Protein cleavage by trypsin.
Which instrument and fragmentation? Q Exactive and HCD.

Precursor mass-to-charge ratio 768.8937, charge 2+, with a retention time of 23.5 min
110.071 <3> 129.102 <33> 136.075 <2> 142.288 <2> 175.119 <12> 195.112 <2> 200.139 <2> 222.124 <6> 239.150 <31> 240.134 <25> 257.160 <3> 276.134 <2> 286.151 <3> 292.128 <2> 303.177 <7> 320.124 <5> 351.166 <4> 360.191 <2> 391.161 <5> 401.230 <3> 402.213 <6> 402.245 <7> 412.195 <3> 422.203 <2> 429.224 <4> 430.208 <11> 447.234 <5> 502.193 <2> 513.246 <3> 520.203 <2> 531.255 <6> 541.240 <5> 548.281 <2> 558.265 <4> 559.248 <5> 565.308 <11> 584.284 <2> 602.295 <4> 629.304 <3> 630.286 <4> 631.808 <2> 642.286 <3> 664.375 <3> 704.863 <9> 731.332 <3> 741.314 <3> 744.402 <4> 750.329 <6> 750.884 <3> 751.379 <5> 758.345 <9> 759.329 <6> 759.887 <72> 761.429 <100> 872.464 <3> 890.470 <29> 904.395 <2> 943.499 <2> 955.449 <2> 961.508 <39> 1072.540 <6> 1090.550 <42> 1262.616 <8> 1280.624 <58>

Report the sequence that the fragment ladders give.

Charge 2+ and m/z 768.8937 put the neutral mass of the precursor at 1535.773 Da.

y ions, from the C-terminus, starting at water plus a proton (19.018):
y1 175.119: +156.101 = R
y2 303.177: +128.058 = Q
y3 402.245: +99.068 = V
y4 565.308: +163.063 = Y
y5 664.375: +99.067 = V
y6 761.429: +97.054 = P
y7 890.470: +129.041 = E
y8 961.508: +71.038 = A
y9 1090.550: +129.042 = E
y10 1280.624: +190.074 = W(+3.99)
Last y -> MH+ (whole peptide): 256.16 = tentatively K + Q, order unknown

Here is the b series, read from the N-terminus and starting from a proton (1.007):
b2 257.160: +256.153 = tentatively K + Q, order unknown
b3 447.234: +190.074 = W(+3.99)

Putting the steps together: [256.153 Da]W(kyn)EAEPVYVQR. This is not a full sequence.

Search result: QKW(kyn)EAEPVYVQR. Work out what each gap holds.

The gap of 256.153 is QK, calculated 256.154.
The peptide's calculated mass is 1535.773 Da.

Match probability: 90%
What each peak is: y1 175.119; y2 303.177; y3 402.245; y4 565.308; y5 664.375; y6 761.429; y7 890.470; y8 961.508; y9 1090.550; y10 1280.624; y11 2+ 704.863; b2 257.160; b3 447.234; y2-NH3 286.151; y4-NH3 548.281; y6-NH3 744.402; y7-H2O 872.464; y8-H2O 943.499; y9-H2O 1072.540; y10-H2O 1262.616; y10-H2O 2+ 631.808; b2-H2O 239.150; b2-NH3 240.134; b3-H2O 429.224; b3-NH3 430.208; b4-H2O 558.265; b4-NH3 559.248; b5-H2O 629.304; b5-NH3 630.286; b6-H2O 758.345; b6-NH3 759.329; b8-NH3 955.449; p-H2O 2+ 759.887; int(W(kyn)E-CO) 292.128; int(W(kyn)E) 320.124; int(PVY) 360.191; int(W(kyn)EA) 391.161; int(W(kyn)EAE) 520.203; Imm-Y 136.075